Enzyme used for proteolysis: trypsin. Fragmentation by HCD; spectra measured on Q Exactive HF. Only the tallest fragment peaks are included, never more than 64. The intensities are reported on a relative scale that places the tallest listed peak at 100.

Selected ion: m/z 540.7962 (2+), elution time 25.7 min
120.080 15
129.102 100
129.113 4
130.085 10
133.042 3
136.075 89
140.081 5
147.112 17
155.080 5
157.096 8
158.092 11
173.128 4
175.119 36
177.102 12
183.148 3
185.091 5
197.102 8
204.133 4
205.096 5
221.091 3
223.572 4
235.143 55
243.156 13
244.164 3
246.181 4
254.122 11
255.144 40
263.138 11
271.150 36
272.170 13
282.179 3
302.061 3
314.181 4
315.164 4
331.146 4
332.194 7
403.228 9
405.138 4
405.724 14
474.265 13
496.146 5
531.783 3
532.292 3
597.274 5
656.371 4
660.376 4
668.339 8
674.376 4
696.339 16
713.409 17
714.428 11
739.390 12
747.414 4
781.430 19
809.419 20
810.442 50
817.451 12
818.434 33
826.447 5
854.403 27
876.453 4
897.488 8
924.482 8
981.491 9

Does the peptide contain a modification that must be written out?
No reportable modification.

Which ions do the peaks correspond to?
175.119 y1, 272.170 y2, 656.371 y6, 810.442 y8, 405.724 y8^2+, 271.150 b3, 597.274 b7, 696.339 b8, 809.419 b9, 158.092 y1-NH3, 255.144 y2-NH3, 254.122 b3-NH3, 243.156 a3, 781.430 a9, 531.783 precursor-H2O^2+, 129.113 Imm-R

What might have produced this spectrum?
GGRPGDGVLPR
Match probability: 99%

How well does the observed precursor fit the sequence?
Calculated m/z 540.7991 implies an error of -5.3 ppm.